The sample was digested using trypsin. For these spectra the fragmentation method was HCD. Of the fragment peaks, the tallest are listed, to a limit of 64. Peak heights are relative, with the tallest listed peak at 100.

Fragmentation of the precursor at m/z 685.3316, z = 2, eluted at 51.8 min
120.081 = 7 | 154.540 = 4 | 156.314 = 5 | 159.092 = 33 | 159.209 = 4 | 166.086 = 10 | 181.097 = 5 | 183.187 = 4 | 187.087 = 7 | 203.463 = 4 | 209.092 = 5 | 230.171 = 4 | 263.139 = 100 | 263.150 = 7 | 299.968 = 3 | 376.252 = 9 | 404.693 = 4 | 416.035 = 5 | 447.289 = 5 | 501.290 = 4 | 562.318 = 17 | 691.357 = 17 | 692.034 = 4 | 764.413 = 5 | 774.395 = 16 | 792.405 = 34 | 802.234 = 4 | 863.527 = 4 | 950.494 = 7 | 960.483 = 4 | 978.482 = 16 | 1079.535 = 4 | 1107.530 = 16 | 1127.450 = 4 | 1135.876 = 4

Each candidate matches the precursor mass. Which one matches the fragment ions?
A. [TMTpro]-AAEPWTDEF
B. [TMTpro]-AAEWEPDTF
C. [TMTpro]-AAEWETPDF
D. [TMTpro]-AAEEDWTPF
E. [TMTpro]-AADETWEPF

E = [TMTpro]-AADETWEPF.

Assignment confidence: secure, 99%
Fragment annotation: 166.086 (y1) | 263.139 (y2) | 376.252 (b1) | 447.289 (b2) | 562.318 (b3) | 691.357 (b4) | 792.405 (b5) | 978.482 (b6) | 1107.530 (b7) | 774.395 (b5-18) | 960.483 (b6-18) | 764.413 (a5) | 950.494 (a6) | 1079.535 (a7) | 120.081 (Imm-F) | 159.092 (Imm-W)